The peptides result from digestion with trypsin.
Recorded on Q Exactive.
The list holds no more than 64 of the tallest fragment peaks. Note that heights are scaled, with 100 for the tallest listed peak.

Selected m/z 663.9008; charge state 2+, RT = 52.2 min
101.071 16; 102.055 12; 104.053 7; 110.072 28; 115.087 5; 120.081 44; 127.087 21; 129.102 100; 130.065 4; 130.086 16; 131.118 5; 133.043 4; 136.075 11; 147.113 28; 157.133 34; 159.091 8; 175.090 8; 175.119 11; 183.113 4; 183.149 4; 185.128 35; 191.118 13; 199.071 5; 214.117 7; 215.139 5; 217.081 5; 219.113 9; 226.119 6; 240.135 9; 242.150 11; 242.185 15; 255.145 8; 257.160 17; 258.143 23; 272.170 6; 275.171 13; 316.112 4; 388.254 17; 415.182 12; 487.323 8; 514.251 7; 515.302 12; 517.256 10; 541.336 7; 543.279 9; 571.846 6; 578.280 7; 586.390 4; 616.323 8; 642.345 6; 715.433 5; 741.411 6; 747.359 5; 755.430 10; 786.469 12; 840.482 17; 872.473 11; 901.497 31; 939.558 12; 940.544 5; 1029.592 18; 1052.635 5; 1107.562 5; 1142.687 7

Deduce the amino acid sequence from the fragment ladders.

Precursor m/z 663.9008 at 2+ works out to 1325.787 Da neutral mass.

For the y series, read from the C-terminus and start from water plus a proton (19.018):
y1 147.113: +128.095 = K
y2 275.171: +128.058 = Q
y3 388.254: +113.083 = L/I
y4 487.323: +99.069 = V
y5 586.390: +99.067 = V
y6 715.433: +129.043 = E
y7 786.469: +71.036 = A
y8 901.497: +115.028 = D
y9 1029.592: +128.095 = K
y10 1142.687: +113.095 = L/I
Step from the last y ion to MH+: 184.11 = possibly A + L/I (order not shown)

b ions read from the N-terminal end; the starting point is a proton (1.007):
b2 185.128: +184.121 = possibly A + L/I (order not shown)
b ion 541.336: +356.208 = a gap of unknown composition
b ion 741.411: +200.075 = possibly A + E (order not shown)
b ion 840.482: +99.071 = V
b ion 939.558: +99.076 = V
b ion 1052.635: +113.077 = L/I
Going from the last b ion to the whole peptide (MH+ minus water): 256.15 = possibly K + Q (order not shown)

Together the steps give (184.121 Da)LKDAEVVLQK, with each open stretch written as its mass. Read L as L or I.

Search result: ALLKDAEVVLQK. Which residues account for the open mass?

184.121: AL, 184.121 by calculation
Peptide mass: 1325.792 Da (calculated).

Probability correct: 99%
Identified fragments: 147.113 -> y1+ | 275.171 -> y2+ | 388.254 -> y3+ | 487.323 -> y4+ | 586.390 -> y5+ | 715.433 -> y6+ | 786.469 -> y7+ | 901.497 -> y8+ | 1029.592 -> y9+ | 515.302 -> y9++ | 1142.687 -> y10+ | 571.846 -> y10++ | 185.128 -> b2+ | 541.336 -> b5+ | 741.411 -> b7+ | 840.482 -> b8+ | 939.558 -> b9+ | 1052.635 -> b10+ | 129.102 -> y1-H2O+ | 130.086 -> y1-NH3+ | 257.160 -> y2-H2O+ | 258.143 -> y2-NH3+ | 157.133 -> a2+ | 316.112 -> internal-DAE | 415.182 -> internal-DAEV | 101.071 -> imm. Q | 102.055 -> imm. E